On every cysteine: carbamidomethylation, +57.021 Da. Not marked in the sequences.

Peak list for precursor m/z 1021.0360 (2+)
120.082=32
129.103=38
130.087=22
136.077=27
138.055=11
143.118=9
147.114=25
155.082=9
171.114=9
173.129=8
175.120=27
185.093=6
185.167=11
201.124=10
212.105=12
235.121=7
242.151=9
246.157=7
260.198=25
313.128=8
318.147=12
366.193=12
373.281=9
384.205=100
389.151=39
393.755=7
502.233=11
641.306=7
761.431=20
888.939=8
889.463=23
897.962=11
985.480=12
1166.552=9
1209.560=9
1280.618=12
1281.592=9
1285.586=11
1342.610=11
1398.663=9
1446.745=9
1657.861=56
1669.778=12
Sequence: VFHPNINSNGSICLDILK
Conf.: very likely
Also possible: none in contention
PTMs: only the fixed ones; Theoretical neutral mass: 2040.0462 Da; Mass error: +5.5 ppm; Explained intensity: 66%; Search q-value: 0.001; Residues the ladder does not order: V1-F2, P4-N5, I6-I12, C13-D15
Identified fragments: [(147.11, "y1"), (260.20, "y2"), (373.28, "y3"), (761.43, "y6"), (1446.75, "y13"), (1657.86, "y15"), (897.96, "y16^2+"), (384.21, "b3"), (1280.62, "b12"), (129.10, "y1-18"), (130.09, "y1-17"), (889.46, "y16-17^2+"), (366.19, "b3-18"), (173.13, "SI-28 internal"), (201.12, "SI internal"), (212.11, "PN internal"), (235.12, "HP internal"), (389.15, "CLD internal"), (502.23, "ICLD internal"), (120.08, "immonium F")]

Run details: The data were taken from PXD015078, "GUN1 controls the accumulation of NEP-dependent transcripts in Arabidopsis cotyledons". Material from Arabidopsis thaliana was analysed. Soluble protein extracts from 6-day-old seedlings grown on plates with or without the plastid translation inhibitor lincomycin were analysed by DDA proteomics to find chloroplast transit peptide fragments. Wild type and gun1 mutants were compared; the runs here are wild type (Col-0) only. The digestion used trypsin. Acquisition instrument: Q Exactive.